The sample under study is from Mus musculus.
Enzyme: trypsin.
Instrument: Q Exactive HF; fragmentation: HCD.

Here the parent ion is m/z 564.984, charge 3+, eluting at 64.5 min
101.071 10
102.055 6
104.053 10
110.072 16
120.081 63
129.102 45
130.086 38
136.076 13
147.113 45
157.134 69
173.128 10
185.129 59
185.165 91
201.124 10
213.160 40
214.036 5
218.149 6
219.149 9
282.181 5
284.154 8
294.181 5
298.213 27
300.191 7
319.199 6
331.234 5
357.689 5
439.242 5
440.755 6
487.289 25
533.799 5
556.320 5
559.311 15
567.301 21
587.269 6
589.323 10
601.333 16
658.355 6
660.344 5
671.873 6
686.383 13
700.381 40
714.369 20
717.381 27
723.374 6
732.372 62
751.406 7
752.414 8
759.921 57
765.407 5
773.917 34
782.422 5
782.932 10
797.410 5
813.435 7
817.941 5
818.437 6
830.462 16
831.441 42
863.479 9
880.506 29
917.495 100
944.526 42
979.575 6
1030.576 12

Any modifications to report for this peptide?
The answer is no.

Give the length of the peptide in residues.
It contains 14 residues.

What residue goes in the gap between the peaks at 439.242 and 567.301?
Observed 128.059, residue mass 128.059, matched to glutamine (Q).

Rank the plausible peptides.
RPANQFVPRLYGFK, 0.99

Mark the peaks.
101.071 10 imm Q
102.055 6 none
104.053 10 none
110.072 16 none
120.081 63 imm F
129.102 45 y_1-H2O
130.086 38 y_1-NH3
136.076 13 imm Y
147.113 45 y_1
157.134 69 none
173.128 10 none
185.129 59 none
185.165 91 none
201.124 10 none
213.160 40 none
214.036 5 none
218.149 6 none
219.149 9 none
282.181 5 none
284.154 8 b_5(2+)
294.181 5 y_2
298.213 27 none
300.191 7 none
319.199 6 none
331.234 5 none
357.689 5 b_6(2+)
439.242 5 b_4
440.755 6 y_7(2+)
487.289 25 none
533.799 5 b_9(2+)
556.320 5 none
559.311 15 precursor-NH3(3+)
567.301 21 b_5
587.269 6 none
589.323 10 none
601.333 16 none
658.355 6 none
660.344 5 none
671.873 6 b_11(2+)
686.383 13 none
700.381 40 b_12(2+)
714.369 20 b_6
717.381 27 none
723.374 6 none
732.372 62 none
751.406 7 none
752.414 8 none
759.921 57 none
765.407 5 b_13-NH3(2+)
773.917 34 b_13(2+)
782.422 5 none
782.932 10 none
797.410 5 none
813.435 7 b_7
817.941 5 none
818.437 6 none
830.462 16 none
831.441 42 none
863.479 9 y_7-NH3
880.506 29 y_7
917.495 100 none
944.526 42 none
979.575 6 y_8
1030.576 12 none
Probably mixed in: VLSLQEEIAK/2 at m/z 565.33, with 213.160 is b_2, 218.149 is y_2, 300.191 is b_3, 331.234 is y_3, 589.323 is y_5, 717.381 is y_6, 830.462 is y_7, 917.495 is y_8, 1030.576 is y_9